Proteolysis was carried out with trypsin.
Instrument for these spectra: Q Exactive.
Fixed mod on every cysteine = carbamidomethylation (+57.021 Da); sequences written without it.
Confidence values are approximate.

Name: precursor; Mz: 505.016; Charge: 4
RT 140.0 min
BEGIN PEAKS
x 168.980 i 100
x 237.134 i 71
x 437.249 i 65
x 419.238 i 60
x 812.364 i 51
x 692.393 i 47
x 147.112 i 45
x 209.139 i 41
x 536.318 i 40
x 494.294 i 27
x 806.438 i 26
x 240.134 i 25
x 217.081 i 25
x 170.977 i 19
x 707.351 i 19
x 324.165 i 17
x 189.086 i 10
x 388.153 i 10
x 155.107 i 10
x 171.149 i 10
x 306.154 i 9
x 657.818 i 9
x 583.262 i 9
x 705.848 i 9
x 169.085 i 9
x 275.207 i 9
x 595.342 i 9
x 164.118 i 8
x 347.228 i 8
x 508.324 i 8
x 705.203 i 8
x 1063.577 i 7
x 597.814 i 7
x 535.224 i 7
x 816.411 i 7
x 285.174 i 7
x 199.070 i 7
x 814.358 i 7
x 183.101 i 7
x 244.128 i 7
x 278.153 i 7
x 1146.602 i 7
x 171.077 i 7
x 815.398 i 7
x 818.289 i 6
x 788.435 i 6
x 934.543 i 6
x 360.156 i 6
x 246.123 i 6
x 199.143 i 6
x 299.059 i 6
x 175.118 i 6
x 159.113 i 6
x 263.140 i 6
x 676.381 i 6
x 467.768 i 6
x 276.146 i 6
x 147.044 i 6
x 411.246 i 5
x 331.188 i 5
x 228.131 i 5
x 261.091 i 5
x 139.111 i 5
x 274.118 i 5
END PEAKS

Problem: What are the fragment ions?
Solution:
y1 +K	147.11
y3 +SL	347.23
y4 +F	494.29
y5 +T	595.34
y6 +P	692.39
y7 +N	806.44
y8 +K	934.54
y8++	467.77
y9 +E	1063.58
y10++ +M	597.81
y12++ +SE	705.85
b2 +HV	237.13
b3 +S	324.17
b4 +I	437.25
b5 +V	536.32
y7-H2O	788.44
b3-H2O	306.15
b4-H2O	419.24
b7-H2O	676.38
a2	209.14
a5	508.32
int SE-CO	189.09
int SE-H2O	199.07
int SE	217.08
int EM	261.09

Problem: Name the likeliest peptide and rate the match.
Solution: HVSIVASEMEKNPTFSLK (confidence 99%)

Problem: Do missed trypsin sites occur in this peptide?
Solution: 1 found, after K11.

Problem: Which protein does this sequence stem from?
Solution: G protein-coupled receptor 158 (GPR158, F7H1N3, Macaca mulatta), residues 1028 to 1045; it is shared, with other genes numbering 1.

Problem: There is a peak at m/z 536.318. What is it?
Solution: m/z 536.318 represents b5, namely the first 5 residues (HVSIV), charge 1+.

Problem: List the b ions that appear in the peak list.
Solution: b2, b3, b4 and b5.